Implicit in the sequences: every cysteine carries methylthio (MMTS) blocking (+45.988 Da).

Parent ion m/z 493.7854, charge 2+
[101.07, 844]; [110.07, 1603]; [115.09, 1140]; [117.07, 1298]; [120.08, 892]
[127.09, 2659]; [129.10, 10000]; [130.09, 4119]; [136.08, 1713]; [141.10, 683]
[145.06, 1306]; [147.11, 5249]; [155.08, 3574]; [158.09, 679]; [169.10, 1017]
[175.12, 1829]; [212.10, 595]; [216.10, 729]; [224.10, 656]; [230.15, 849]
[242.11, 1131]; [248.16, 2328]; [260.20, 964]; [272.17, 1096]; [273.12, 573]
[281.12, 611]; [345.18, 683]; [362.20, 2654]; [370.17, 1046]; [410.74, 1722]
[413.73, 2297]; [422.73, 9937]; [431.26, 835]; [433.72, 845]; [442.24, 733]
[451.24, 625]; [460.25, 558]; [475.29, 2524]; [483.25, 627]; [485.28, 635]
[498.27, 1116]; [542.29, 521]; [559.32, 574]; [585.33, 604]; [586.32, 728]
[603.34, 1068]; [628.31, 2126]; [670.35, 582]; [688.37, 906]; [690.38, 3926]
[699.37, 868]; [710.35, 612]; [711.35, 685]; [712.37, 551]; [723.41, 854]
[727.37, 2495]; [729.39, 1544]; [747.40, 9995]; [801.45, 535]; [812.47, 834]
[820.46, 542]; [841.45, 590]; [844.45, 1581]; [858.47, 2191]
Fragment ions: 147.11 (y1+ +K), 260.20 (y2+ +L), 431.26 (y4+ +GN), 559.32 (y5+ +Q), 688.37 (y6+ +E), 801.45 (y7+ +L), 858.47 (y8+ +G), 727.37 (b7+), 129.10 (y1-H2O+), 130.09 (y1-NH3+), 542.29 (y5-NH3+), 670.35 (y6-H2O+), 841.45 (y8-NH3+), 169.10 (b2-NH3+), 710.35 (b7-NH3+), 485.28 (prec-NH3++), 101.07 (immonium Q)
Interpretation: KGLEQGNLK
Est. probability: 0.99
Runners-up: none in contention
Mods: none; Elemental formula: C42H75N13O14; Monoisotopic mass: 985.5556 Da; Error: +0.6 ppm; Bonds covered: 7 of 8; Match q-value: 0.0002; From protein: Ubiquitin carboxyl-terminal hydrolase 16 (USP16, Q9Y5T5); Protein positions: 29-37; Species: Homo sapiens; Measured neutral mass: 985.556 Da; Residues whose order the peaks leave open: G6-N7

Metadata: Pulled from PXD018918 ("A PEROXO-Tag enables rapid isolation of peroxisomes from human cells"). Organism of origin: Homo sapiens. S-Trap digestion with trypsin; pooled whole-cell or IP peptides fractionated by basic reversed-phase HPLC; nano-LC on C18 with Q Exactive HF-X, top-20 data-dependent acquisition for spectral libraries. The sample: strain: HEK293T; material: whole-cell lysate; extract: none (whole-cell digest); pool: Control-PEROXO and HA-PEROXO cells combined, high pH fractionated. Digest: trypsin. The mass spectrometer used for acquisition was Q Exactive HF-X.